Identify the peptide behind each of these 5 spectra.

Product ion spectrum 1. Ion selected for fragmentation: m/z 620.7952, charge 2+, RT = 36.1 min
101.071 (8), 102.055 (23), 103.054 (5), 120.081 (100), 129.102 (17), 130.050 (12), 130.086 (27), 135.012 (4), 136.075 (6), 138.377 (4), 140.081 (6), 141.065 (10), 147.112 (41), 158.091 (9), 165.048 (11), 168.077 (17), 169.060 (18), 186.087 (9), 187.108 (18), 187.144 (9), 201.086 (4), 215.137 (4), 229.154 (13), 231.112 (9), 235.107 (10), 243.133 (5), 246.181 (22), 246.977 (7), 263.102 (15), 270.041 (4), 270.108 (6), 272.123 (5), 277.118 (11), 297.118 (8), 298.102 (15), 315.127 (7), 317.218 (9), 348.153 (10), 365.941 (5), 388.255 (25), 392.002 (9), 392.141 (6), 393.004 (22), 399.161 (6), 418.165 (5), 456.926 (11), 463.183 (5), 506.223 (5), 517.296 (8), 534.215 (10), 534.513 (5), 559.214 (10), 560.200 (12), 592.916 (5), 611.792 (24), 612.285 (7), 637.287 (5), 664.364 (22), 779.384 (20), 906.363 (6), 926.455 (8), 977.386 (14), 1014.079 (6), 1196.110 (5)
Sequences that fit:
1. QGEFDFEAAVK 0.99
Modifications: none | Elemental formula: C56H81N13O19 | Mass error: -1.1 ppm | Matched intensity: 72% | Bond coverage: 9 of 10 | Protein: Proteasome regulatory particle base subunit (DASC09_044850, A0AAV5QS84) | Residues: 351-361
Marked peaks: 101.071 [a1] | 102.055 [immonium E] | 120.081 [immonium F] | 129.102 [y1-H2O] | 130.086 [y1-NH3] | 147.112 [y1] | 158.091 [a2] | 168.077 [b2-H2O] | 169.060 [b2-NH3] | 186.087 [b2] | 201.086 [internal-EA] | 229.154 [y2-NH3] | 235.107 [internal-FD-CO] | 246.181 [y2] | 263.102 [internal-FD] | 272.123 [internal-EAA] | 277.118 [internal-EF] | 297.118 [b3-H2O] | 298.102 [b3-NH3] | 315.127 [b3] | 317.218 [y3] | 348.153 [internal-FEA] | 388.255 [y4] | 392.141 [internal-EFD] | 463.183 [internal-DFEA] | 517.296 [y5] | 559.214 [b5-H2O] | 560.200 [b5-NH3] | 611.792 [parent-H2O++] | 612.285 [parent-NH3++] | 664.364 [y6] | 779.384 [y7] | 906.363 [b8-H2O] | 926.455 [y8] | 977.386 [b9-H2O]

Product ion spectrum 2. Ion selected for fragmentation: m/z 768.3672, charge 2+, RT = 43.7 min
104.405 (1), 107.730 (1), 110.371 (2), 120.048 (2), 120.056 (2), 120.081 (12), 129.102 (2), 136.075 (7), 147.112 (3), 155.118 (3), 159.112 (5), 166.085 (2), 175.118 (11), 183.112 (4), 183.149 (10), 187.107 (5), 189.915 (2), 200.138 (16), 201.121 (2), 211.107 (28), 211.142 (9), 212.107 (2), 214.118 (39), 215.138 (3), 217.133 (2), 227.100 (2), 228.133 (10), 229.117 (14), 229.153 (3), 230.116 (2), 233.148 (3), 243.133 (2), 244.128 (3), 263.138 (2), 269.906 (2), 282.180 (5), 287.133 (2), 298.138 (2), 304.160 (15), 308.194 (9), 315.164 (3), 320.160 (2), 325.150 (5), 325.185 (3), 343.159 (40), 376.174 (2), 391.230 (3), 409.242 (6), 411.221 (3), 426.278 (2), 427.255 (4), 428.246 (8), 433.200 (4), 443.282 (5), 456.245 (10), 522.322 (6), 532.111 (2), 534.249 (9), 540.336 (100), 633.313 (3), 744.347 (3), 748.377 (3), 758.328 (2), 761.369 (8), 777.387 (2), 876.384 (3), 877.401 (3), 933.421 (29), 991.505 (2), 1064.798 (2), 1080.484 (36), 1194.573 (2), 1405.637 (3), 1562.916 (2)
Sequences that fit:
1. (+42.01)-SVNIFGDQVTEER 0.99
Modifications: acetylation on the N-terminus | Elemental formula: C65H102N18O25 | Mass error: -4.2 ppm | Matched intensity: 54% | Bond coverage: 10 of 12 | Protein: CCT-beta (DASC09_006810, A0AAV5QFC1) | Residues: 2-14
Marked peaks: 120.081 [immonium F] | 175.118 [y1] | 200.138 [internal-NI-CO] | 201.121 [a2] | 211.107 [b2-H2O] | 214.118 [internal-VN] | 228.133 [internal-NI] | 229.117 [b2] | 287.133 [y2-NH3] | 304.160 [y2] | 315.164 [a3] | 325.150 [b3-H2O] | 343.159 [b3] | 428.246 [a4] | 433.200 [y3] | 456.245 [b4] | 534.249 [y4] | 633.313 [y5] | 744.347 [y6-NH3] | 758.328 [b7-NH3] | 761.369 [y6] | 933.421 [y8] | 1080.484 [y9]

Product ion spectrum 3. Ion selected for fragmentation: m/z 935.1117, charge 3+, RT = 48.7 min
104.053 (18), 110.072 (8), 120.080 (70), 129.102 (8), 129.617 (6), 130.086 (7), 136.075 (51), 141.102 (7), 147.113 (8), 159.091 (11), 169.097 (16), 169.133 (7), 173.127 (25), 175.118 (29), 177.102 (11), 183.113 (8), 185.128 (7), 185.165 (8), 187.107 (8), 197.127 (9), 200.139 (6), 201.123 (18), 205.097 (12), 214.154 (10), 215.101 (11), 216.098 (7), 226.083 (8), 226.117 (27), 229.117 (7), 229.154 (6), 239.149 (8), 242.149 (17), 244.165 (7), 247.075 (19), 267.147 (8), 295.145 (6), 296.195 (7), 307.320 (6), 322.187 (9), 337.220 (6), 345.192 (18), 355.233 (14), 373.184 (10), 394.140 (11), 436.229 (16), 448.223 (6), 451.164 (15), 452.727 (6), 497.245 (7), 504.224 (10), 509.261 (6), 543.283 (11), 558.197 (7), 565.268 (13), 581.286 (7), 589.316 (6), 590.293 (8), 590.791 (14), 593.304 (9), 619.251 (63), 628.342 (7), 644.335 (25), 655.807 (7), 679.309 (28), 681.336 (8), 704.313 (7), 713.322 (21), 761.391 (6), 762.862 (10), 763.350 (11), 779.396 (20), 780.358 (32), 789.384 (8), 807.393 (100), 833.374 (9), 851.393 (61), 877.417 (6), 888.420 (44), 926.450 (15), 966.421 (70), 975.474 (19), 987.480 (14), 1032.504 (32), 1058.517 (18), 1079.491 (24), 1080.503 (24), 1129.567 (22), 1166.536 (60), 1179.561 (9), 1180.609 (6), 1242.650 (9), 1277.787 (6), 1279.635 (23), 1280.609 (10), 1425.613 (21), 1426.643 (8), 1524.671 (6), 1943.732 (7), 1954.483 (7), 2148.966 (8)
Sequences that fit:
1. VRTDATFP(+15.99)AGFMDVISLDATNENFR 0.98
Modifications: oxidation on P8 | Elemental formula: C122H187N33O41S | Mass error: -5.4 ppm | Matched intensity: 53% | Bond coverage: 19 of 24 | Protein: 40S ribosomal protein S4 (DASC09_021130, A0AAV5QIW6) | Residues: 76-100
Marked peaks: 104.053 [immonium M] | 120.080 [b2-NH3++] | 173.127 [internal-IS-CO] | 175.118 [y1] | 177.102 [internal-GF-CO] | 183.113 [internal-IS-H2O] | 187.107 [internal-DV-CO] | 201.123 [internal-IS] | 205.097 [internal-GF] | 215.101 [internal-DV] | 216.098 [internal-TN] | 229.117 [internal-LD] | 239.149 [b2-NH3] | 247.075 [internal-MD] | 322.187 [y2] | 394.140 [internal-FMD] | 436.229 [y3] | 451.164 [internal-GFMD] | 452.727 [b8++] | 543.283 [b5] | 565.268 [y4] | 581.286 [b11-H2O++] | 590.293 [b11++] | 644.335 [b6] | 655.807 [b12++] | 679.309 [y5] | 681.336 [y12-NH3++] | 704.313 [b13-H2O++] | 713.322 [b13++] | 762.862 [b14++] | 763.350 [y6-NH3] | 780.358 [y6] | 833.374 [y7-H2O] | 851.393 [y7] | 877.417 [y15-H2O++] | 966.421 [y8] | 975.474 [b9] | 1032.504 [b10] | 1079.491 [y9] | 1080.503 [y19++] | 1166.536 [y10] | 1179.561 [b11] | 1279.635 [y11] | 1425.613 [b13]

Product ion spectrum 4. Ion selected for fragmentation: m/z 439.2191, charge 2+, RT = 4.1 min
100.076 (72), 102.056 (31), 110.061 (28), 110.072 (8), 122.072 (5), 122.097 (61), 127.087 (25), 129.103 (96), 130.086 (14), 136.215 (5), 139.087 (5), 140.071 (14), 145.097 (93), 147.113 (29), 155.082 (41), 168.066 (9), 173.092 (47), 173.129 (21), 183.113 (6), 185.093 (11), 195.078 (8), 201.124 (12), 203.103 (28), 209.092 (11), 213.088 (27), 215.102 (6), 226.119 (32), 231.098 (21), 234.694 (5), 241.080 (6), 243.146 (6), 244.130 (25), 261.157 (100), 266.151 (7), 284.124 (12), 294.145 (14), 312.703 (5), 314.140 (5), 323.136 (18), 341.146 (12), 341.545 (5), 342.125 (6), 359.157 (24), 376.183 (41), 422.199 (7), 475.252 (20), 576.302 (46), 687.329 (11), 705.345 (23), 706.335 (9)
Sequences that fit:
1. ATETVDNK 0.98
Modifications: none | Elemental formula: C35H60N10O16 | Mass error: +5.4 ppm | Matched intensity: 67% | Bond coverage: 6 of 7 | Protein: Translation elongation factor EF-3 (DASC09_002270, A0AAV5QDZ7) | Residues: 198-205
Marked peaks: 102.056 [immonium E] | 129.103 [y1-H2O] | 130.086 [y1-NH3] | 145.097 [a2] | 147.113 [y1] | 155.082 [b2-H2O] | 173.092 [b2] | 173.129 [internal-TV-CO] | 183.113 [internal-TV-H2O] | 201.124 [internal-TV] | 203.103 [internal-TE-CO] | 213.088 [internal-TE-H2O] | 215.102 [internal-VD] | 231.098 [internal-TE] | 243.146 [y2-H2O] | 244.130 [y2-NH3] | 261.157 [y2] | 284.124 [b3-H2O] | 359.157 [y3-NH3] | 376.183 [y3] | 475.252 [y4] | 576.302 [y5] | 687.329 [y6-H2O] | 705.345 [y6]

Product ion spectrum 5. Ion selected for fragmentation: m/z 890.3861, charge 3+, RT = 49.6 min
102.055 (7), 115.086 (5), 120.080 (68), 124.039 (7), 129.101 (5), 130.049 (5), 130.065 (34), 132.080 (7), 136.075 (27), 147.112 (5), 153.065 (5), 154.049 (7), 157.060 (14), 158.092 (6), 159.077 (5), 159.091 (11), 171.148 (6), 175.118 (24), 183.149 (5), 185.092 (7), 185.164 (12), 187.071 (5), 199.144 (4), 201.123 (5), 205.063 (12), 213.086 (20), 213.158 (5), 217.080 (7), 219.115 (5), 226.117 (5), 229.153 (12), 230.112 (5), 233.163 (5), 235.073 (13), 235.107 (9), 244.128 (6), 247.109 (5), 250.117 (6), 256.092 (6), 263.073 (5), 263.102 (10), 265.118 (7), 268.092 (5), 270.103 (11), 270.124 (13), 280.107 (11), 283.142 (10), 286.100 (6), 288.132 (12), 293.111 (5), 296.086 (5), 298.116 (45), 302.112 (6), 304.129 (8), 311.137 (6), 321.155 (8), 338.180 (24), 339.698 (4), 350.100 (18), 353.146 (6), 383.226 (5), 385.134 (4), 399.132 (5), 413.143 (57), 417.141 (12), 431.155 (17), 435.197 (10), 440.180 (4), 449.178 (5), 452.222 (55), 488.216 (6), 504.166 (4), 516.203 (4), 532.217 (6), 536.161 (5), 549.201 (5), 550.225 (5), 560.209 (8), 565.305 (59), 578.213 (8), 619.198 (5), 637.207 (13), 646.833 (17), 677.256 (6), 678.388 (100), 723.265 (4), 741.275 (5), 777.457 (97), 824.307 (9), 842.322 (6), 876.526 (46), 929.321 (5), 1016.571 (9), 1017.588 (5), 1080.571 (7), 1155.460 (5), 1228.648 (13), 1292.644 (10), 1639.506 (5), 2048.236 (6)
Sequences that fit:
1. EWDFYTGESM(+15.99)DPDGM(+15.99)VVLLNYR 0.99
Modifications: oxidation on M10 and oxidation on M15 | Elemental formula: C118H169N27O40S2 | Mass error: -3.6 ppm | Matched intensity: 74% | Bond coverage: 13 of 21 | Protein: Translationally-controlled tumor protein homolog (DASC09_011160, A0AAV5QGK0) | Residues: 127-148
Marked peaks: 102.055 [a1] | 120.080 [immonium F] | 136.075 [immonium Y] | 158.092 [y1-NH3] | 159.077 [internal-TG] | 159.091 [immonium W] | 171.148 [internal-VV-CO] | 175.118 [y1] | 185.092 [internal-DP-CO] | 185.164 [internal-VL-CO] | 187.071 [internal-GE] | 199.144 [internal-VV] | 205.063 [internal-GM(+15.99)] | 213.086 [internal-DP] | 213.158 [internal-VL] | 217.080 [internal-ES] | 219.115 [internal-M(+15.99)V-CO] | 235.073 [internal-SM(+15.99)] | 235.107 [internal-DF-CO] | 247.109 [internal-M(+15.99)V] | 263.102 [internal-DF] | 265.118 [internal-YT] | 283.142 [internal-FY-CO] | 288.132 [a2] | 298.116 [b2-H2O] | 302.112 [internal-WD] | 304.129 [internal-GM(+15.99)V] | 311.137 [internal-FY] | 321.155 [y2-NH3] | 338.180 [y2] | 339.698 [y5++] | 350.100 [internal-SM(+15.99)D] | 385.134 [internal-DPDG] | 413.143 [b3-H2O] | 417.141 [internal-PDGM(+15.99)] | 431.155 [b3] | 435.197 [y3-NH3] | 449.178 [internal-WDF] | 452.222 [y3] | 550.225 [a4] | 560.209 [b4-H2O] | 565.305 [y4] | 578.213 [b4] | 646.833 [y11++] | 678.388 [y5] | 723.265 [b5-H2O] | 741.275 [b5] | 777.457 [y6] | 824.307 [b6-H2O] | 842.322 [b6] | 876.526 [y7] | 1080.571 [y9] | 1292.644 [y11]

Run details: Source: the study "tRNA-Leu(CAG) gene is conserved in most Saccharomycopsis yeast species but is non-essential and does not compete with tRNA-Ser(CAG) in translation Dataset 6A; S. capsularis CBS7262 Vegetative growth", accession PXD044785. Derived from Saccharomycopsis capsularis. Cells scraped from YPD agar; Preomics iST lysis, LysC/trypsin digestion, optional iST column fractionation; C18 nanoLC (60 min for fractions, 180 min for whole lysate) on Q Exactive, DDA top-12 HCD. Digestion protease: trypsin. Acquired on Q Exactive with HCD.